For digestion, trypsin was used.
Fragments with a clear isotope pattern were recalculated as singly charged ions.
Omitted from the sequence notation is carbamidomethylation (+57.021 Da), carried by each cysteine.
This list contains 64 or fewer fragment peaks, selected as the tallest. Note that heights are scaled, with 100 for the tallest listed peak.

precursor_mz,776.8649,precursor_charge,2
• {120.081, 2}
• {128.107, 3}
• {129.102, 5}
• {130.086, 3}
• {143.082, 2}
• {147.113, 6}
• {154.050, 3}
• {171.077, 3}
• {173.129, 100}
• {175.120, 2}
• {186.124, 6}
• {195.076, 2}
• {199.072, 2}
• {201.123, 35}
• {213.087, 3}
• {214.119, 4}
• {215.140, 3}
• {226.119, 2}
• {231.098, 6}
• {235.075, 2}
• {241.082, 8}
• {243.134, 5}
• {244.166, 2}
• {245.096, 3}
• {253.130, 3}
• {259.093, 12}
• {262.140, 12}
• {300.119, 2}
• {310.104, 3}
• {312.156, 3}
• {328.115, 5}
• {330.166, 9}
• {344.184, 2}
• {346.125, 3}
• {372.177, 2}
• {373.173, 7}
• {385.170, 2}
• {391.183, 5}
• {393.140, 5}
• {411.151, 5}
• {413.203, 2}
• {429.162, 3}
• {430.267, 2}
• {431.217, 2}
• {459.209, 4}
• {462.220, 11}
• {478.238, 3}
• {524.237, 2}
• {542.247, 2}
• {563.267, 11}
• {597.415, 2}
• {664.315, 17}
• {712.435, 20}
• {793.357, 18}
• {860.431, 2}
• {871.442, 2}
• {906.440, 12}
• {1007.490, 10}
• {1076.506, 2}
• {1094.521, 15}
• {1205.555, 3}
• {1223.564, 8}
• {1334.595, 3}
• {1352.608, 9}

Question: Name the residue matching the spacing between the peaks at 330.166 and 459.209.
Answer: The interval measures 129.043 and matches glutamate (E), residue mass 129.043.

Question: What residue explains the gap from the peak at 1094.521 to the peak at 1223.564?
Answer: Observed difference: 129.043. Matching residue: glutamate (E). Residue mass: 129.043.

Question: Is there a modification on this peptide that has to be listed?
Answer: No, none.

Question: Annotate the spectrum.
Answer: 129.102: y1-H2O, 130.086: y1-NH3, 147.113: y1, 173.129: a2, 201.123: b2, 213.087: internal ET-H2O, 215.140: internal TL, 231.098: internal ET, 241.082: internal EE-H2O, 243.134: internal IE, 259.093: internal EE, 262.140: y2, 312.156: b3-H2O, 328.115: internal EES-H2O, 330.166: b3, 344.184: internal TLE, 346.125: internal EES, 372.177: internal IEE, 373.173: y3-H2O, 391.183: y3, 431.217: a4, 459.209: b4, 462.220: y4, 563.267: y5, 664.315: y6, 793.357: y7, 906.440: y8, 1007.490: y9, 1076.506: y10-H2O, 1094.521: y10, 1205.555: y11-H2O, 1223.564: y11, 1334.595: y12-H2O, 1352.608: y12

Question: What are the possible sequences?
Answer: SIEESTLETTAEDK
Conf.: 99%

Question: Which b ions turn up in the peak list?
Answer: b2, b3 and b4.

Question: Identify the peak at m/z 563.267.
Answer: The m/z 563.267 peak is y5, meaning the last 5 residues (TAEDK), charge 1+.